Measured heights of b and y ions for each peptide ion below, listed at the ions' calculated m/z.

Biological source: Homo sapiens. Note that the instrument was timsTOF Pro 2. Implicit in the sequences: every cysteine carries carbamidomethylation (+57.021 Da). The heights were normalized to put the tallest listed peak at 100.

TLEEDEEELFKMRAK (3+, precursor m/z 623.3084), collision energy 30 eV
ion 215.139: 47 b2
ion 344.182: 55 b3
ion 374.251: 56 y3
ion 447.273: 65 y7²⁺
ion 505.292: 71 y4
ion 511.794: 79 y8²⁺
ion 576.316: 30 y9²⁺
ion 633.386: 68 y5
ion 640.837: 44 y10²⁺
ion 682.317: 49 b11²⁺
ion 698.350: 45 y11²⁺
ion 717.294: 18 b6
ion 762.872: 70 y12²⁺
ion 780.455: 23 y6
ion 825.888: 48 b13²⁺
ion 827.393: 100 y13²⁺
ion 846.336: 32 b7
ion 861.406: 81 b14²⁺
ion 883.935: 42 y14²⁺
ion 893.539: 21 y7
ion 1022.582: 32 y8
ion 1151.624: 30 y9

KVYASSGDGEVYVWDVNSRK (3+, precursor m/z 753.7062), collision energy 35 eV
ion 452.735: 74 y7²⁺
ion 497.727: 92 b10²⁺
ion 504.289: 55 y4
ion 583.801: 45 y9²⁺
ion 603.357: 34 y5
ion 718.384: 75 y6
ion 808.384: 50 b8
ion 899.424: 88 y16²⁺
ion 904.464: 34 y7
ion 934.942: 95 y17²⁺
ion 994.448: 41 b10
ion 1003.532: 62 y8
ion 1016.474: 80 y18²⁺
ion 1057.003: 64 b19²⁺
ion 1066.008: 100 y19²⁺
ion 1093.516: 95 b11
ion 1166.595: 65 y9
ion 1256.579: 70 b12
ion 1355.648: 41 b13
ion 1566.755: 36 y13

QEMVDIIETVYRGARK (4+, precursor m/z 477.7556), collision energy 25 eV
ion 258.108: 30 b2
ion 389.149: 32 b3
ion 425.256: 43 y7²⁺
ion 431.272: 18 y4
ion 475.780: 28 y8²⁺
ion 488.217: 30 b4
ion 540.301: 100 y9²⁺
ion 596.844: 47 y10²⁺
ion 603.244: 30 b5
ion 653.385: 23 y11²⁺
ion 710.899: 44 y12²⁺
ion 716.328: 26 b6

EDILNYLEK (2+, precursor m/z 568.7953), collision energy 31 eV
ion 389.239: 62 y3
ion 552.303: 74 y4
ion 666.346: 100 y5
ion 779.430: 58 y6
ion 892.514: 85 y7
ion 990.478: 18 b8
ion 1007.541: 58 y8

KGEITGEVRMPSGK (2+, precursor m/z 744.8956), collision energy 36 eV
ion 388.219: 82 y4
ion 428.250: 44 b4
ion 529.298: 84 b5
ion 675.361: 78 y6
ion 715.362: 58 b7
ion 774.429: 74 y7
ion 903.472: 67 y8
ion 960.493: 53 y9
ion 1061.541: 100 y10
ion 1174.625: 36 y11
ion 1360.689: 38 y13

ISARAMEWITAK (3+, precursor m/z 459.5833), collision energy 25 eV
ion 309.684: 40 y5²⁺
ion 319.198: 36 y3
ion 432.282: 37 y4
ion 588.813: 33 y10²⁺
ion 618.361: 24 y5
ion 630.339: 30 b6
ion 632.329: 100 y11²⁺
ion 747.404: 12 y6
ion 759.382: 15 b7
ion 878.444: 2 y7
ion 945.461: 20 b8
ion 949.481: 10 y8

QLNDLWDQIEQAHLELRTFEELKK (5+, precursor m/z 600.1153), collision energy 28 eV
ion 388.292: 33 y3
ion 471.220: 100 b4
ion 517.334: 31 y4
ion 582.343: 29 y9²⁺
ion 584.304: 58 b5
ion 646.864: 39 y10²⁺
ion 703.406: 32 y11²⁺
ion 770.383: 21 b6
ion 771.936: 39 y12²⁺
ion 807.454: 25 y13²⁺
ion 871.483: 27 y14²⁺
ion 885.410: 15 b7
ion 936.005: 21 y15²⁺
ion 992.547: 39 y16²⁺
ion 1013.469: 21 b8

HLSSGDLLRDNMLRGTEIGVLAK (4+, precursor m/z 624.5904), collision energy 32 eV
ion 251.150: 91 b2
ion 482.236: 90 b5
ion 487.324: 70 y5
ion 547.783: 100 b10²⁺
ion 597.263: 60 b6
ion 604.805: 68 b11²⁺
ion 701.398: 99 y13²⁺
ion 830.498: 14 y8
ion 948.473: 81 b17²⁺
ion 1033.526: 30 b19²⁺
ion 1083.060: 93 b20²⁺
ion 1139.602: 63 b21²⁺

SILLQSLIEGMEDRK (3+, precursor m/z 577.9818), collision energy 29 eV
ion 201.123: 57 b2
ion 303.214: 79 y2
ion 314.207: 72 b3
ion 427.292: 39 b4
ion 547.283: 45 y4
ion 555.350: 43 b5
ion 589.298: 69 y10²⁺
ion 653.327: 73 y11²⁺
ion 709.869: 68 y12²⁺
ion 735.345: 66 y6
ion 766.411: 100 y13²⁺
ion 864.388: 14 y7
ion 868.550: 34 b8
ion 977.472: 46 y8
ion 1090.556: 40 y9
ion 1177.588: 35 y10